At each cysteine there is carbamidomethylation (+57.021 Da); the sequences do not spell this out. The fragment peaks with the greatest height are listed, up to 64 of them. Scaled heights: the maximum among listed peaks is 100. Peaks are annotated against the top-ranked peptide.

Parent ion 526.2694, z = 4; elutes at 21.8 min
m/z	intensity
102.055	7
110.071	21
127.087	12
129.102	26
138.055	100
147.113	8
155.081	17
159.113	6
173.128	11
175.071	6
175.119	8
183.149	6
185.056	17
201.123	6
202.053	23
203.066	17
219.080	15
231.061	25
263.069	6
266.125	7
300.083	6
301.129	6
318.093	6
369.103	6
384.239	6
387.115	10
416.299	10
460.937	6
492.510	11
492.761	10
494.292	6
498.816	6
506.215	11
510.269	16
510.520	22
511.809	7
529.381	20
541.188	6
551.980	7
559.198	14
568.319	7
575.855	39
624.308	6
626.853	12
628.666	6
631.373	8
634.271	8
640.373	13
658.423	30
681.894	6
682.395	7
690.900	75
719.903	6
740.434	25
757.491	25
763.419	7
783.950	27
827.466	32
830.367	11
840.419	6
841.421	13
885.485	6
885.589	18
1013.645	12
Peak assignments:
147.113: y1
416.299: y3
529.381: y4
658.423: y5
757.491: y6
885.589: y7
1013.645: y8
575.855: y9(2+)
384.239: y9(3+)
640.373: y10(2+)
690.900: y11(2+)
460.937: y11(3+)
740.434: y12(2+)
783.950: y13(2+)
827.466: y14(2+)
551.980: y14(3+)
628.666: y16(3+)
219.080: b2
129.102: y1-H2O
498.816: y8-NH3(2+)
631.373: y10-H2O(2+)
681.894: y11-H2O(2+)
155.081: b2-CH4SO
559.198: b6-CH4SO
510.269: parent-CH4SO(4+)
173.128: int. VT-CO
175.071: int. SS
185.056: int. DS-H2O
201.123: int. VT
203.066: int. DS
231.061: int. DD
263.069: int. M(ox)D
266.125: int. HQ
300.083: int. DDS-H2O
318.093: int. DDS
102.055: imm. E
110.071: imm. H
510.520: parent-CH4SO(4+)+i
682.395: y11-H2O(2+)+i
Peptide: AM(ox)DDSSVTEHQKVELLRK - secure, 99%
PTMs: oxidation on M2
Formula: C87H148N26O32S
Bonds covered: 14 of 17
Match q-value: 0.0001

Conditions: Derived from Homo sapiens. Experimental condition: material: right atrium biopsy; clinical group: mitral valve regurgitation; fraction: 4. The sample was digested using trypsin. Instrument and fragmentation method: Q Exactive, HCD.